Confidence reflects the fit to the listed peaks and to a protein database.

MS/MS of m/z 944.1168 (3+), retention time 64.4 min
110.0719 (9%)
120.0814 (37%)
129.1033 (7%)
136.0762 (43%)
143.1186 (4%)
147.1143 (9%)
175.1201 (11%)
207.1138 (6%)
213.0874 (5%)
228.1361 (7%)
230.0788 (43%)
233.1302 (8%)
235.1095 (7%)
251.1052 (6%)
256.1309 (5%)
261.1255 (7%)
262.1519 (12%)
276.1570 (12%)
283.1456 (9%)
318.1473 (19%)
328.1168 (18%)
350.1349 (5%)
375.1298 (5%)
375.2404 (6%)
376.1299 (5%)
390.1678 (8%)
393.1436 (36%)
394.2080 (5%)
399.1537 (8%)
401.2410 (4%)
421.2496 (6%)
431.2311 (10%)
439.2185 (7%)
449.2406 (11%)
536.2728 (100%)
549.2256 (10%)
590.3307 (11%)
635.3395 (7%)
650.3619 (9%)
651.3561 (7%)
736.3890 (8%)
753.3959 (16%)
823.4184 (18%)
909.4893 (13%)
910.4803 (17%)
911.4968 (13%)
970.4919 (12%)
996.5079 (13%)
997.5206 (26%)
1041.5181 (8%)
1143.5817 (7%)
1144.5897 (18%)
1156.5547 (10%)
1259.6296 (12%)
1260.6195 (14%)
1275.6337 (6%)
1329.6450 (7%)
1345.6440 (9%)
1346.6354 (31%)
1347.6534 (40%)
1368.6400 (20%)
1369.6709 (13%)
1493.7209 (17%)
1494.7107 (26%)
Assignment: FSTLVQNLNDNTDPDDAFSTVPYEK
Estimated probability: 90%
Mods: none
Bond coverage: 14 of 24
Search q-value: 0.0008
Protein match: Leucine aminopeptidase 2 (LAP2, Q10740)
Protein positions: 407-431
Peaks accounted for: immonium F 120.0814, y1-H2O 129.1033, immonium Y 136.0762, y1 147.1143, a2 207.1138, int(DP) 213.0874, int(VQ) 228.1361, int(ND) 230.0788, int(PY-CO) 233.1302, b2 235.1095, int(PY) 261.1255, y2 276.1570, b3-H2O 318.1473, int(DPD) 328.1168, int(PYE) 390.1678, int(PDDA) 399.1537, int(STLV) 401.2410, b4-H2O 431.2311, y3 439.2185, b4 449.2406, y4 536.2728, y5 635.3395, y6 736.3890, y7 823.4184, y8 970.4919, y9 1041.5181, y10 1156.5547, b12-H2O 1329.6450, b12 1347.6534, y12 1368.6400

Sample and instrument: The biological material was derived from Saccharomyces cerevisiae. Experimental condition: material: mitochondria; genotype: fmp40 deletion; method: Orbitrap Exploris 480, DDA positive mode. Proteins were digested with trypsin. How were the ions fragmented? By HCD.